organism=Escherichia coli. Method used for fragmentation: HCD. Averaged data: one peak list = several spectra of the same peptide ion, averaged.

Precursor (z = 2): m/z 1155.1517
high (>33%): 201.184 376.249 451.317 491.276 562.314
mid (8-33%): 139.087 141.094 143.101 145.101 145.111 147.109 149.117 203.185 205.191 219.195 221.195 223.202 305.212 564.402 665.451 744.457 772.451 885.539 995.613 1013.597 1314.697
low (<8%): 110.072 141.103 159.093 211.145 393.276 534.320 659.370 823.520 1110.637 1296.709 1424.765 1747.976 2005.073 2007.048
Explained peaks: y1 451.317; y2 564.402; y3 665.451; y5 823.520; y7 995.613; y8 1110.637; y9 1296.709; y10 1424.765; y13 1747.976; b1 376.249; b2 491.276; b3 562.314; b4 659.370; b5 772.451; b6 885.539; b7 1013.597; b9 1314.697; a3 534.320; a5 744.457; int PL 211.145; imm(W) 159.093; whole tag 305.212
Plausible peptides:
1) (+304.21)-ADAPLIQWDATSATLK(+304.21) | 99%
PTMs: an iTRAQ 8-plex tag on the N-terminus and an iTRAQ 8-plex tag on K16; Elemental formula: C90[13C]14H169N25[15N]2O31; Calculated monoisotopic mass: 2308.2888 Da; Explained intensity: 65%; From protein: Cytidine deaminase (cdd, P0ABF6); Taxon: Escherichia coli